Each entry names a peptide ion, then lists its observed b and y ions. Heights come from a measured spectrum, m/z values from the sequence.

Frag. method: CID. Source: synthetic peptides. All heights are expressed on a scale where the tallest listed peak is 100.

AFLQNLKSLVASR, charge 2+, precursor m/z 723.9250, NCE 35
219.113 7 b(2)
262.151 6 y(2)
332.197 10 b(3)
333.188 22 y(3)
380.737 1 y(7) 2+
408.242 1 b(7) 2+
432.257 20 y(4)
437.279 1 y(8) 2+
460.255 4 b(4)
494.301 10 y(9) 2+
508.300 1 b(9) 2+
545.341 19 y(5)
558.330 24 y(10) 2+
574.298 7 b(5)
593.353 2 b(11) 2+
614.872 100 y(11) 2+
632.373 90 y(6)
636.869 2 b(12) 2+
687.382 21 b(6)
688.406 29 y(12) 2+
760.468 80 y(7)
815.477 3 b(7)
873.552 41 y(8)
902.509 7 b(8)
987.595 66 y(9)
1015.594 6 b(9)
1114.662 11 b(10)
1115.653 35 y(10)
1185.699 17 b(11)
1228.737 10 y(11)
1272.731 3 b(12)
1375.806 1 y(12)

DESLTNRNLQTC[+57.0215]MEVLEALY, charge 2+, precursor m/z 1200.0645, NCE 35
366.202 1 y(3)
445.193 2 b(4)
495.245 7 y(4)
546.241 1 b(5)
586.289 1 b(10) 2+
608.329 4 y(5)
660.284 1 b(6)
707.397 2 y(6)
782.348 3 b(13) 2+
816.385 7 b(7)
836.440 2 y(7)
846.869 7 b(14) 2+
870.426 2 y(14) 2+
896.404 12 b(15) 2+
930.428 9 b(8)
952.946 9 b(16) 2+
967.480 4 y(8)
1017.467 38 b(17) 2+
1034.514 3 y(17) 2+
1043.512 58 b(9)
1052.985 62 b(18) 2+
1078.030 1 y(18) 2+
1109.528 100 b(19) 2+
1127.511 6 y(9)
1142.551 3 y(19) 2+
1171.570 32 b(10)
1228.559 5 y(10)
1272.618 13 b(11)
1356.617 6 y(11)
1432.649 4 b(12)
1469.701 3 y(12)
1563.689 8 b(13)
1583.744 3 y(13)
1692.732 12 b(14)
1739.845 1 y(14)
1791.800 18 b(15)
1853.888 1 y(15)
1904.884 7 b(16)

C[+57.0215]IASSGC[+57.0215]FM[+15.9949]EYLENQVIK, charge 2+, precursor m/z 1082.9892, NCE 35
345.159 14 b(3)
359.265 9 y(3)
432.191 7 b(4)
487.324 13 y(4)
519.223 6 b(5)
568.303 3 y(9) 2+
576.245 4 b(6)
601.367 36 y(5)
641.821 4 y(10) 2+
715.355 3 y(11) 2+
730.409 82 y(6)
736.275 8 b(7)
795.371 6 y(12) 2+
823.881 17 y(13) 2+
843.493 78 y(7)
867.397 9 y(14) 2+
883.344 9 b(8)
910.913 45 y(15) 2+
946.432 100 y(16) 2+
1002.974 10 y(17) 2+
1006.557 51 y(8)
1030.379 20 b(9)
1135.599 45 y(9)
1159.422 22 b(10)
1282.635 51 y(10)
1322.485 30 b(11)
1429.703 48 y(11)
1435.569 30 b(12)
1564.612 24 b(13)
1589.734 28 y(12)
1646.755 69 y(13)
1678.655 9 b(14)
1733.787 37 y(14)
1806.713 7 b(15)
1820.819 45 y(15)
1891.856 20 y(16)
1905.782 15 b(16)

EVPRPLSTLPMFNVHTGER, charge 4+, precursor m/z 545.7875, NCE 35
175.119 1 y(1)
181.095 1 y(3) 2+
200.435 1 y(5) 3+
229.118 2 b(2)
233.458 1 y(6) 3+
271.472 1 y(7) 3+
290.166 1 b(5) 2+
300.148 1 y(5) 2+
304.162 1 y(2)
320.495 1 y(8) 3+
326.171 1 b(3)
361.183 1 y(3)
364.175 1 y(9) 3+
396.526 55 y(10) 3+
406.704 1 y(7) 2+
434.220 3 y(11) 3+
440.748 1 b(8) 2+
462.231 1 y(4)
467.903 2 y(12) 3+
480.238 26 y(8) 2+
482.272 1 b(4)
497.290 8 b(9) 2+
545.759 1 y(9) 2+
545.816 1 b(10) 2+
566.959 1 y(15) 3+
573.640 1 b(15) 3+
579.325 1 b(5)
594.285 100 y(10) 2+
599.290 1 y(5)
611.337 1 b(11) 2+
618.993 2 y(16) 3+
626.329 1 b(17) 3+
650.827 2 y(11) 2+
651.344 53 y(17) 3+
669.344 1 b(18) 3+
684.367 1 y(18) 3+
684.871 1 b(12) 2+
692.409 1 b(6)
698.358 1 y(6)
701.351 4 y(12) 2+
744.867 2 y(13) 2+
779.441 1 b(7)
791.427 1 b(14) 2+
801.409 1 y(14) 2+
812.401 1 y(7)
880.489 1 b(8)
910.480 1 b(16) 2+
959.469 1 y(8)
976.512 5 y(17) 2+
993.573 1 b(9)
1003.512 1 b(18) 2+

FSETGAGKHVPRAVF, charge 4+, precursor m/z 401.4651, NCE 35
166.086 7 y(1)
235.108 6 b(2)
265.155 1 y(2)
275.829 1 y(7) 3+
295.176 9 y(5) 2+
305.815 8 b(9) 3+
318.527 1 y(8) 3+
336.192 1 y(3)
337.535 2 y(9) 3+
338.838 4 b(10) 3+
344.711 4 y(6) 2+
361.214 1 y(10) 3+
364.150 2 b(3)
371.189 1 b(11) 3+
380.221 2 y(11) 3+
389.690 1 b(8) 2+
413.240 1 y(7) 2+
413.903 8 y(12) 3+
423.223 1 b(12) 3+
446.902 4 b(13) 3+
456.918 21 y(13) 3+
458.220 14 b(9) 2+
465.198 2 b(4)
477.288 1 y(8) 2+
479.925 64 b(14) 3+
485.928 100 y(14) 3+
492.293 1 y(4)
505.798 5 y(9) 2+
507.754 4 b(10) 2+
522.219 1 b(5)
541.317 2 y(10) 2+
569.828 8 y(11) 2+
589.346 24 y(5)
593.257 2 b(6)
620.352 15 y(12) 2+
634.331 1 b(12) 2+
684.873 1 y(13) 2+
688.414 1 y(6)
778.373 1 b(8)
825.473 1 y(7)
915.432 1 b(9)

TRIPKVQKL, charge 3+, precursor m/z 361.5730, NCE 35
130.602 1 y(2) 2+
132.102 16 y(1)
186.124 1 b(3) 2+
234.650 3 b(4) 2+
244.166 22 y(4) 2+
258.156 26 b(2)
260.197 12 y(2)
298.698 11 b(5) 2+
308.213 1 y(5) 2+
348.232 29 b(6) 2+
356.739 1 y(6) 2+
371.240 65 b(3)
388.255 10 y(3)
412.261 9 b(7) 2+
413.281 4 y(7) 2+
468.293 17 b(4)
476.309 100 b(8) 2+
487.324 38 y(4)
596.388 25 b(5)
615.419 3 y(5)
695.456 6 b(6)
712.472 1 y(6)
823.515 4 b(7)
825.556 1 y(7)